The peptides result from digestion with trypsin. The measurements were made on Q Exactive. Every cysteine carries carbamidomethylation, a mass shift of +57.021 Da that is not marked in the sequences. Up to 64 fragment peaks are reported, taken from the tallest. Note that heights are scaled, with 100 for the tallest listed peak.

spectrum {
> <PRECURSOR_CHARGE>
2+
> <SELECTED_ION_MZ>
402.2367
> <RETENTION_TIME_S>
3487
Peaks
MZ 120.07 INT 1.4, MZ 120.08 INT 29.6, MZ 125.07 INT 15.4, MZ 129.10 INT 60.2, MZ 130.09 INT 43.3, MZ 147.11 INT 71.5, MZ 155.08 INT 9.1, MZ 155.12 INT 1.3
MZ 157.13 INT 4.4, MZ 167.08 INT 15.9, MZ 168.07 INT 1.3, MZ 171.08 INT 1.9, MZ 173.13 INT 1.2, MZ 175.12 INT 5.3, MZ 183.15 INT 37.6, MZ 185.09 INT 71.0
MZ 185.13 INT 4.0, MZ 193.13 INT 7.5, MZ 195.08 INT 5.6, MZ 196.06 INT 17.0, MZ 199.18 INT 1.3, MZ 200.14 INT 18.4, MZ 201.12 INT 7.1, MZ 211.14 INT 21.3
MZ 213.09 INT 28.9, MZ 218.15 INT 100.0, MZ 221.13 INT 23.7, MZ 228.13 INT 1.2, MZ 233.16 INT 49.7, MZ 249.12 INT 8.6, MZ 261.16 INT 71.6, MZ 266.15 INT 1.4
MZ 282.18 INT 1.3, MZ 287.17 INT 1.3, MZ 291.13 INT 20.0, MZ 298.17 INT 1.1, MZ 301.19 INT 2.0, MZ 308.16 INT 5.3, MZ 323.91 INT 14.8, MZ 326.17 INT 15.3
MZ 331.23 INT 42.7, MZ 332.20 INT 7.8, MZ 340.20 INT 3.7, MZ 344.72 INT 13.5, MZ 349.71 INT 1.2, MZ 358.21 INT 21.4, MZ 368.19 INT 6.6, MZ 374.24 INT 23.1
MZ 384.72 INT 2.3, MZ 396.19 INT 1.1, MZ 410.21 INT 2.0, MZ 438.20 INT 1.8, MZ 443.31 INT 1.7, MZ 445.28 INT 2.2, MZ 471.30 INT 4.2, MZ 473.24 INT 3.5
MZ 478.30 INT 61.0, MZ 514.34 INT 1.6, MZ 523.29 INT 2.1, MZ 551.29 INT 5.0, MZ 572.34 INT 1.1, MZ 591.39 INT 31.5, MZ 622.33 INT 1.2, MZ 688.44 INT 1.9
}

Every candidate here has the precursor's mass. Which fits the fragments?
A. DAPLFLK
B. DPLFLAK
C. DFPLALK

B, which is DPLFLAK. A count of matched b and y ions gives 3 for A, 10 for B and 5 for C.

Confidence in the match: confident
Ions assigned: {"imm F": 120.08, "y1-H2O": 129.10, "y1-NH3": 130.09, "y1": 147.11, "internal LA-CO": 157.13, "internal PL-CO": 183.15, "a2": 185.09, "internal LA": 185.13, "b2-H2O": 195.08, "y2-H2O": 200.14, "y2-NH3": 201.12, "internal PL": 211.14, "b2": 213.09, "y2": 218.15, "internal LF-CO": 233.16, "internal LF": 261.16, "a3": 298.17, "b3-H2O": 308.16, "b3": 326.17, "y3": 331.23, "internal FLA": 332.20, "y6++": 344.72, "internal PLF": 358.21, "internal LFL": 374.24, "internal LFLA": 445.28, "internal PLFL": 471.30, "b4": 473.24, "y4": 478.30, "y5": 591.39, "y6": 688.44}